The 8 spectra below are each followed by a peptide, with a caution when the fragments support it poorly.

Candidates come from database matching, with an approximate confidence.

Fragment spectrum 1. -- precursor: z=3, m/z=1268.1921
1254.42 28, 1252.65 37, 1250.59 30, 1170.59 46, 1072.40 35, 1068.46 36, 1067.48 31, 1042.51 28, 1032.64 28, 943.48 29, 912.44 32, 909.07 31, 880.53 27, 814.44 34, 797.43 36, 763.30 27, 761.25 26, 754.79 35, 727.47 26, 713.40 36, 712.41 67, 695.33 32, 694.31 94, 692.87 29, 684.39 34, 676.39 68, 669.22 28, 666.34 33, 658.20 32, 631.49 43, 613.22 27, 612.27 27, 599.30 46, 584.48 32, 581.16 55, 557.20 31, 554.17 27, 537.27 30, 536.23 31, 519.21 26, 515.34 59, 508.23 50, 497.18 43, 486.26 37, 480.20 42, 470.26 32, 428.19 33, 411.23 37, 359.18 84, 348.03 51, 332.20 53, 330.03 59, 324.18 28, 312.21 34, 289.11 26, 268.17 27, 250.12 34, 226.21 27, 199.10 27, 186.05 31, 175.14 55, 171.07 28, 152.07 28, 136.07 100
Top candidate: unknown

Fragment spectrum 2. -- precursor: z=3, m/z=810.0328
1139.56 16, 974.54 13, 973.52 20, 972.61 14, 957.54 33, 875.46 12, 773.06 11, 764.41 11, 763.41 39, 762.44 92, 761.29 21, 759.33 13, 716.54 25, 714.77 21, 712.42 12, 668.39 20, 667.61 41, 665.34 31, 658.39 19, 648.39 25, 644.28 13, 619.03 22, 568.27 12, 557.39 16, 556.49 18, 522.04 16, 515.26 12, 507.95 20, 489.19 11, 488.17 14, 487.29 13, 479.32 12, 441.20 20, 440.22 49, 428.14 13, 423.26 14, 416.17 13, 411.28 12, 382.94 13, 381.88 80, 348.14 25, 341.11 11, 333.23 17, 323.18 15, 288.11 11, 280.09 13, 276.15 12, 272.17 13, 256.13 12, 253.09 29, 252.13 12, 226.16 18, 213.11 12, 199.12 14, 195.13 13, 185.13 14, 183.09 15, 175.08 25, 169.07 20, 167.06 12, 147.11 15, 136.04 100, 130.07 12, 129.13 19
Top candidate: HDYVEDSSEGGLS[+79.9663]PLPPQPPAR
ID confidence: 70%
Other possibilities: HDYVEDS[+79.9663]SEGGLSPLPPQPPAR (confidence 25%); HDYVEDSS[+79.9663]EGGLSPLPPQPPAR (confidence 5%)
Annotated peaks, taking the likeliest candidate:
1139.56 16 y10+, 974.54 13 ?, 973.52 20 ?, 972.61 14 y9+, 957.54 33 y18++, 875.46 12 y8+, 773.06 11 ?, 764.41 11 ?, 763.41 39 y7+ iso1, 762.44 92 y7+, 761.29 21 ?, 759.33 13 b6+, 716.54 25 ?, 714.77 21 ?, 712.42 12 ?, 668.39 20 ?, 667.61 41 ?, 665.34 31 y6+, 658.39 19 ?, 648.39 25 ?, 644.28 13 b5+, 619.03 22 ?, 568.27 12 y5+, 557.39 16 ?, 556.49 18 ?, 522.04 16 ?, 515.26 12 b4+, 507.95 20 ?, 489.19 11 ?, 488.17 14 ?, 487.29 13 ?, 479.32 12 ?, 441.20 20 y4+ iso1, 440.22 49 y4+, 428.14 13 ?, 423.26 14 ?, 416.17 13 b3+, 411.28 12 ?, 382.94 13 ?, 381.88 80 y7++, 348.14 25 ?, 341.11 11 ?, 333.23 17 y6++, 323.18 15 ?, 288.11 11 ?, 280.09 13 ?, 276.15 12 ?, 272.17 13 ?, 256.13 12 ?, 253.09 29 b2+, 252.13 12 ?, 226.16 18 ?, 213.11 12 ?, 199.12 14 ?, 195.13 13 ?, 185.13 14 ?, 183.09 15 ?, 175.08 25 y1+, 169.07 20 ?, 167.06 12 ?, 147.11 15 ?, 136.04 100 Y immonium, 130.07 12 ?, 129.13 19 ?

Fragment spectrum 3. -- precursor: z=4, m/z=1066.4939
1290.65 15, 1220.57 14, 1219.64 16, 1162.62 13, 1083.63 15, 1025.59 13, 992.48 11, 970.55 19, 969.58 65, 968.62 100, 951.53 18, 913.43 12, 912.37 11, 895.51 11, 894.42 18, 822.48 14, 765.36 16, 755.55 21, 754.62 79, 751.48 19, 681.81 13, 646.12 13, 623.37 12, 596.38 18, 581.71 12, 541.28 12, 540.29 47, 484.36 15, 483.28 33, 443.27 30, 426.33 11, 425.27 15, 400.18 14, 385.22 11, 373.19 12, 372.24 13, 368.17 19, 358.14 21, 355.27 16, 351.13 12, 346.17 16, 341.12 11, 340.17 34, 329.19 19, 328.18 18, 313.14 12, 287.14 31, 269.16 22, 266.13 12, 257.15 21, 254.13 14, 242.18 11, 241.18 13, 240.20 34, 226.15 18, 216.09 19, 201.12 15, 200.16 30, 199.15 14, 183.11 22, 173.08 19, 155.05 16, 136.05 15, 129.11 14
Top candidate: unidentified

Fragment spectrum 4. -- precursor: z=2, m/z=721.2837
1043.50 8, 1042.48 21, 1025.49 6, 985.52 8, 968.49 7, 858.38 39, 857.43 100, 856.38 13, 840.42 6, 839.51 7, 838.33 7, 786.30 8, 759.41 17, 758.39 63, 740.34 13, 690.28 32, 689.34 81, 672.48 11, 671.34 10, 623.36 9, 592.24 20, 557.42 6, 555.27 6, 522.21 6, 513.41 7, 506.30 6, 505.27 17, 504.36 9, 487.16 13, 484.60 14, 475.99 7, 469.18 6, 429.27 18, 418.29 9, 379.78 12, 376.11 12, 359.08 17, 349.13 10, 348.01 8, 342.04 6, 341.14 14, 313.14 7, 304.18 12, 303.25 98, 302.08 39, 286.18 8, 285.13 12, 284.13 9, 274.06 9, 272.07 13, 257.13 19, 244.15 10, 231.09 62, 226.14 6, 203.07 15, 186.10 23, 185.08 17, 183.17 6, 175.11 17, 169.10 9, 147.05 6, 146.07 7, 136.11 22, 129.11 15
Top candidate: DDAGQVS[+79.9663]PSSDQR
ID confidence: 99%
Other possibilities: none
Molecular formula: C52H85N18O28P
Annotated peaks:
1043.50 8 y10-H3PO4+ iso1, 1042.48 21 y10-H3PO4+, 1025.49 6 ?, 985.52 8 y9-H3PO4+, 968.49 7 ?, 858.38 39 y8-H3PO4+ iso1, 857.43 100 y8-H3PO4+, 856.38 13 y7+, 840.42 6 ?, 839.51 7 b9-H3PO4+, 838.33 7 y7-H2O+, 786.30 8 ?, 759.41 17 y7-H3PO4+ iso1, 758.39 63 y7-H3PO4+, 740.34 13 ?, 690.28 32 y6+ iso1, 689.34 81 y6+, 672.48 11 parent-H3PO4++, 671.34 10 y6-H2O+, 623.36 9 ?, 592.24 20 y5+, 557.42 6 y11-H3PO4++, 555.27 6 ?, 522.21 6 ?, 513.41 7 ?, 506.30 6 y4+ iso1, 505.27 17 y4+, 504.36 9 ?, 487.16 13 b5+, 484.60 14 ?, 475.99 7 ?, 469.18 6 b5-H2O+, 429.27 18 ?, 418.29 9 y3+, 379.78 12 y7-H3PO4++, 376.11 12 ?, 359.08 17 b4+, 349.13 10 ?, 348.01 8 ?, 342.04 6 ?, 341.14 14 b4-H2O+, 313.14 7 ?, 304.18 12 ?, 303.25 98 y2+, 302.08 39 b3+, 286.18 8 ?, 285.13 12 y2-H2O+, 284.13 9 b3-H2O+, 274.06 9 a3+, 272.07 13 ?, 257.13 19 ?, 244.15 10 ?, 231.09 62 b2+, 226.14 6 ?, 203.07 15 a2+, 186.10 23 ?, 185.08 17 ?, 183.17 6 ?, 175.11 17 y1+, 169.10 9 ?, 147.05 6 ?, 146.07 7 ?, 136.11 22 ?, 129.11 15 ?

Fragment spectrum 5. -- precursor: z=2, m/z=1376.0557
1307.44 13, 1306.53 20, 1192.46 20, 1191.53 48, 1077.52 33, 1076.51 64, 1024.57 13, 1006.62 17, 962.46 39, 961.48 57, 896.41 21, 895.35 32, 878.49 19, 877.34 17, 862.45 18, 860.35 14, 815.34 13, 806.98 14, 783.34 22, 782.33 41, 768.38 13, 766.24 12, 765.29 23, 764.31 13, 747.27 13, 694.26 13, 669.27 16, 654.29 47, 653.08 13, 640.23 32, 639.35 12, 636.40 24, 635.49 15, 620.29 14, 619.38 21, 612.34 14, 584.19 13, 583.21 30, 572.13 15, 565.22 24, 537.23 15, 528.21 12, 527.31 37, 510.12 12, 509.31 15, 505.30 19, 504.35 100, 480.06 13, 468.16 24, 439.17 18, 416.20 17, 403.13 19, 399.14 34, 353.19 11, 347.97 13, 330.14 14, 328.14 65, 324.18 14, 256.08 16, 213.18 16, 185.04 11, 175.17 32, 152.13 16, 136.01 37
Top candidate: GS[+79.9663]EPDDAQLQPPEDDDVNEDTVER at M+1
ID confidence: 98%
Other possibilities: none
Molecular formula: C107H165N30O53P
Annotated peaks:
1307.44 13 y11+ iso1, 1306.53 20 y11+, 1192.46 20 y10+ iso1, 1191.53 48 y10+, 1077.52 33 y9+ iso1, 1076.51 64 y9+, 1024.57 13 ?, 1006.62 17 ?, 962.46 39 y8+ iso1, 961.48 57 y8+, 896.41 21 b9-H3PO4+ iso1, 895.35 32 b9-H3PO4+, 878.49 19 ?, 877.34 17 ?, 862.45 18 y7+, 860.35 14 ?, 815.34 13 y14++, 806.98 14 ?, 783.34 22 b8-H3PO4+ iso1, 782.33 41 b8-H3PO4+, 768.38 13 ?, 766.24 12 ?, 765.29 23 ?, 764.31 13 ?, 747.27 13 ?, 694.26 13 ?, 669.27 16 ?, 654.29 47 b7-H3PO4+, 653.08 13 ?, 640.23 32 ?, 639.35 12 ?, 636.40 24 ?, 635.49 15 ?, 620.29 14 ?, 619.38 21 y5+, 612.34 14 ?, 584.19 13 b6-H3PO4+ iso1, 583.21 30 b6-H3PO4+, 572.13 15 ?, 565.22 24 ?, 537.23 15 ?, 528.21 12 ?, 527.31 37 ?, 510.12 12 ?, 509.31 15 ?, 505.30 19 y4+ iso1, 504.35 100 y4+, 480.06 13 ?, 468.16 24 b5-H3PO4+, 439.17 18 ?, 416.20 17 ?, 403.13 19 y3+, 399.14 34 ?, 353.19 11 b4-H3PO4+, 347.97 13 ?, 330.14 14 ?, 328.14 65 ?, 324.18 14 ?, 256.08 16 b3-H3PO4+, 213.18 16 ?, 185.04 11 ?, 175.17 32 y1+, 152.13 16 ?, 136.01 37 ?

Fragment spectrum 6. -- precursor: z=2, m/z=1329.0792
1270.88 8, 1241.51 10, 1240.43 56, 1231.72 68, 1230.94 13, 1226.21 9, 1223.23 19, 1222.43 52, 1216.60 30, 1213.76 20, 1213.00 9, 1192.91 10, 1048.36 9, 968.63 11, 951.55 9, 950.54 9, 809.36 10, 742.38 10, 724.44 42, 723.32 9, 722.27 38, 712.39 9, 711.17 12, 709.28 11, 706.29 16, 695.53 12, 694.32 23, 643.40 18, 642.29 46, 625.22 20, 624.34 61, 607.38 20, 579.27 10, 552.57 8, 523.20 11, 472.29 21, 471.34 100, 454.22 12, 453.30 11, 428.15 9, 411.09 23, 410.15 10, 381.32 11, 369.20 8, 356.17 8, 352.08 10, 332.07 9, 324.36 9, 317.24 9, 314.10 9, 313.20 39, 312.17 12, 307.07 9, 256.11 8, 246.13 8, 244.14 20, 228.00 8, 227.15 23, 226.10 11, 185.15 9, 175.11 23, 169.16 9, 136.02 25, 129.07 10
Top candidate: SRS[+79.9663]PVDSPVPASMFAPEPSS[+79.9663]PGAAR
ID confidence: 75%
Other possibilities: SRS[+79.9663]PVDSPVPASMFAPEPS[+79.9663]SPGAAR (confidence 10%); SRS[+79.9663]PVDSPVPAS[+79.9663]MFAPEPSSPGAAR (confidence 5%)
Annotated peaks, taking the likeliest candidate:
1270.88 8 ?, 1241.51 10 ?, 1240.43 56 ?, 1231.72 68 ?, 1230.94 13 ?, 1226.21 9 ?, 1223.23 19 ?, 1222.43 52 ?, 1216.60 30 ?, 1213.76 20 ?, 1213.00 9 ?, 1192.91 10 ?, 1048.36 9 y10+, 968.63 11 y19++, 951.55 9 ?, 950.54 9 y10-H3PO4+, 809.36 10 b7+, 742.38 10 ?, 724.44 42 y8-H3PO4+, 723.32 9 b6+ iso1, 722.27 38 b6+, 712.39 9 ?, 711.17 12 ?, 709.28 11 ?, 706.29 16 ?, 695.53 12 ?, 694.32 23 a6+, 643.40 18 ?, 642.29 46 ?, 625.22 20 b6-H3PO4+ iso1, 624.34 61 b6-H3PO4+, 607.38 20 b5+, 579.27 10 a5+, 552.57 8 ?, 523.20 11 ?, 472.29 21 y5+ iso1, 471.34 100 y5+, 454.22 12 y5-NH3+, 453.30 11 y5-H2O+, 428.15 9 ?, 411.09 23 b3+, 410.15 10 b4-H3PO4+, 381.32 11 ?, 369.20 8 ?, 356.17 8 y4-H2O+, 352.08 10 ?, 332.07 9 ?, 324.36 9 ?, 317.24 9 y3+, 314.10 9 ?, 313.20 39 b3-H3PO4+, 312.17 12 ?, 307.07 9 ?, 256.11 8 ?, 246.13 8 y2+, 244.14 20 b2+, 228.00 8 ?, 227.15 23 b2-NH3+, 226.10 11 b2-H2O+, 185.15 9 ?, 175.11 23 y1+, 169.16 9 ?, 136.02 25 ?, 129.07 10 ?

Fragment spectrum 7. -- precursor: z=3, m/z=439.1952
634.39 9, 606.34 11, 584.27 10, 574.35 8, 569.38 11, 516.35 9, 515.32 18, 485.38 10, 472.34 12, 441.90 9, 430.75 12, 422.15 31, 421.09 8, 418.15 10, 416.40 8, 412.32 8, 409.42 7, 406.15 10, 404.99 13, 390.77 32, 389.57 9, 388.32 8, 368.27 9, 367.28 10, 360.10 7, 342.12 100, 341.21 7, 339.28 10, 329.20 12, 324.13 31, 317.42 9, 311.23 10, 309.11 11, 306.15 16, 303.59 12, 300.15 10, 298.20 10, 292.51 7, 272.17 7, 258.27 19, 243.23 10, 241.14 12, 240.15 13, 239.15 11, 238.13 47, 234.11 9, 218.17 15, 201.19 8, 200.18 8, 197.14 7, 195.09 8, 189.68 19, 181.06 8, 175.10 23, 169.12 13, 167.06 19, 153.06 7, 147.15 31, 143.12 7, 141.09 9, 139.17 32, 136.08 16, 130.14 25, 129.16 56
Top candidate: S[+79.9663]PAAVKS[+79.9663]PAEAK
ID confidence: 99%
Other possibilities: none
Molecular formula: C50H88N14O23P2
Annotated peaks:
634.39 9 b6+, 606.34 11 ?, 584.27 10 ?, 574.35 8 ?, 569.38 11 ?, 516.35 9 ?, 515.32 18 y5+, 485.38 10 b9++, 472.34 12 ?, 441.90 9 ?, 430.75 12 ?, 422.15 31 ?, 421.09 8 ?, 418.15 10 y4+, 416.40 8 ?, 412.32 8 ?, 409.42 7 ?, 406.15 10 ?, 404.99 13 ?, 390.77 32 ?, 389.57 9 ?, 388.32 8 ?, 368.27 9 ?, 367.28 10 ?, 360.10 7 ?, 342.12 100 y6++, 341.21 7 ?, 339.28 10 ?, 329.20 12 ?, 324.13 31 ?, 317.42 9 ?, 311.23 10 ?, 309.11 11 ?, 306.15 16 ?, 303.59 12 ?, 300.15 10 ?, 298.20 10 ?, 292.51 7 ?, 272.17 7 ?, 258.27 19 ?, 243.23 10 ?, 241.14 12 ?, 240.15 13 ?, 239.15 11 ?, 238.13 47 b3-H3PO4+, 234.11 9 ?, 218.17 15 y2+, 201.19 8 y2-NH3+, 200.18 8 y2-H2O+, 197.14 7 ?, 195.09 8 ?, 189.68 19 ?, 181.06 8 ?, 175.10 23 ?, 169.12 13 ?, 167.06 19 b2-H3PO4+, 153.06 7 ?, 147.15 31 y1+, 143.12 7 ?, 141.09 9 ?, 139.17 32 ?, 136.08 16 ?, 130.14 25 ?, 129.16 56 y1-H2O+

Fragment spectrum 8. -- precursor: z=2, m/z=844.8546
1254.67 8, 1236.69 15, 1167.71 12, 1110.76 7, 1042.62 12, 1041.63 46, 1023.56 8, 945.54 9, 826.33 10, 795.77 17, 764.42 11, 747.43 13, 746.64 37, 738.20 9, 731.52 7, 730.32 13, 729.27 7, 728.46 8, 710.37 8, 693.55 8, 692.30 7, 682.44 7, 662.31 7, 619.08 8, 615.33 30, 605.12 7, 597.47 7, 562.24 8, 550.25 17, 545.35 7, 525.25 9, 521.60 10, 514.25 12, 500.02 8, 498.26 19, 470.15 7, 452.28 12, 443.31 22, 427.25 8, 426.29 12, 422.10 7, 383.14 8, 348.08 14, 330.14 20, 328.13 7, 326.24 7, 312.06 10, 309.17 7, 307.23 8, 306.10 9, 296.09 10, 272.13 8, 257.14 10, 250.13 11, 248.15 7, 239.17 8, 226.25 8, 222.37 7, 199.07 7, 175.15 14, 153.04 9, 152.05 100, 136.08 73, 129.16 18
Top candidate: KQS[+79.9663]GS[+79.9663]PTLDTAPNGR
ID confidence: 98%
Other possibilities: none
Molecular formula: C62H107N21O30P2
Annotated peaks:
1254.67 8 ?, 1236.69 15 ?, 1167.71 12 y12-H3PO4+, 1110.76 7 ?, 1042.62 12 y10+ iso1, 1041.63 46 y10+, 1023.56 8 y10-H2O+, 945.54 9 ?, 826.33 10 y8-NH3+, 795.77 17 parent-H3PO4++, 764.42 11 ?, 747.43 13 ?, 746.64 37 ?, 738.20 9 ?, 731.52 7 ?, 730.32 13 y7+, 729.27 7 ?, 728.46 8 ?, 710.37 8 ?, 693.55 8 ?, 692.30 7 ?, 682.44 7 ?, 662.31 7 ?, 619.08 8 ?, 615.33 30 y6+, 605.12 7 ?, 597.47 7 y6-H2O+, 562.24 8 ?, 550.25 17 b5-H3PO4+, 545.35 7 ?, 525.25 9 ?, 521.60 10 y10++, 514.25 12 y5+, 500.02 8 ?, 498.26 19 ?, 470.15 7 ?, 452.28 12 ?, 443.31 22 y4+, 427.25 8 ?, 426.29 12 y4-NH3+, 422.10 7 ?, 383.14 8 b4-H3PO4+, 348.08 14 ?, 330.14 20 ?, 328.13 7 y3-H2O+, 326.24 7 b3-H3PO4+, 312.06 10 ?, 309.17 7 ?, 307.23 8 ?, 306.10 9 ?, 296.09 10 ?, 272.13 8 ?, 257.14 10 b2+, 250.13 11 ?, 248.15 7 ?, 239.17 8 b2-H2O+, 226.25 8 ?, 222.37 7 ?, 199.07 7 ?, 175.15 14 y1+, 153.04 9 ?, 152.05 100 ?, 136.08 73 ?, 129.16 18 ?

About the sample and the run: organism=Mus musculus. Acquired on Orbitrap Fusion Lumos. Expect fragment mass errors of up to 0.5 m/z.